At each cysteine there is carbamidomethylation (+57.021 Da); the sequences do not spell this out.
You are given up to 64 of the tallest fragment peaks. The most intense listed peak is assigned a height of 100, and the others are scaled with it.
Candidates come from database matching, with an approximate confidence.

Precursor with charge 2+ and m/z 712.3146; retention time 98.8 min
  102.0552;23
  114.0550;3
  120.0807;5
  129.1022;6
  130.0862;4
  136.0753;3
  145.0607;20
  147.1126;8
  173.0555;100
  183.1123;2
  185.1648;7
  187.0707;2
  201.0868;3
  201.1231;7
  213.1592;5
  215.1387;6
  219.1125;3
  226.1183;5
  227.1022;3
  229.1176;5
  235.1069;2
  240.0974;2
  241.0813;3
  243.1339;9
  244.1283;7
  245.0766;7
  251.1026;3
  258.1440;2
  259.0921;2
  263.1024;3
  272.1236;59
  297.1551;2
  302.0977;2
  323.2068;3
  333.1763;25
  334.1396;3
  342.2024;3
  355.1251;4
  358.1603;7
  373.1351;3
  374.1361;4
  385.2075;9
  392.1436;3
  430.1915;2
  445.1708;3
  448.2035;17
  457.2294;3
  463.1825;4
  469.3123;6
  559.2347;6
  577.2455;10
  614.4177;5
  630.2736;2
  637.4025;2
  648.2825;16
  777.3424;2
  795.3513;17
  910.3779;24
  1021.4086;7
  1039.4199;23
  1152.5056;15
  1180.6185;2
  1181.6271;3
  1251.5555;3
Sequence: (carb)-EVLEDFAEDGEK [very strong, 99%]
Mods: carbamylation on the N-terminus
Formula: C60H90N14O26
Calculated mass: 1422.6151 Da
Precursor mass error: -0.3 ppm
Share of listed intensity explained: 87%
Protein: Dynamin-like GTPase OPA1, mitochondrial (OPA1, O60313)
Location: 912-923
Protein's organism: Homo sapiens
Peaks accounted for:
immonium E: 102.0552
immonium F: 120.0807
y1-H2O: 129.1022
y1-NH3: 130.0862
a1: 145.0607
y1: 147.1126
b1: 173.0555
int. VL-CO: 185.1648
int. GE: 187.0707
int. AE: 201.0868
int. VL: 213.1592
int. LE-CO: 215.1387
int. FA: 219.1125
int. DF-CO: 235.1069
int. LE: 243.1339
a2: 244.1283
int. ED: 245.0766
y2-H2O: 258.1440
int. DF: 263.1024
b2: 272.1236
int. EDG: 302.0977
y3: 333.1763
int. DFA: 334.1396
int. VLE: 342.2024
int. LED: 358.1603
int. AEDG: 373.1351
int. EDF-H2O: 374.1361
b3: 385.2075
int. EDF: 392.1436
y4-H2O: 430.1915
y4: 448.2035
int. VLED: 457.2294
int. EDFA: 463.1825
y5-H2O: 559.2347
y5: 577.2455
y6-H2O: 630.2736
y6: 648.2825
y7-H2O: 777.3424
y7: 795.3513
y8: 910.3779
y9-H2O: 1021.4086
y9: 1039.4199
y10: 1152.5056

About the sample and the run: The sample comes from Homo sapiens. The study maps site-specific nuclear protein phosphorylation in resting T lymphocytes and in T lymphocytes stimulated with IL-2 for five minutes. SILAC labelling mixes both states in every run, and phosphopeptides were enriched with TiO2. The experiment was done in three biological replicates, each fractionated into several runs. Digested with trypsin. The method of fragmentation was HCD.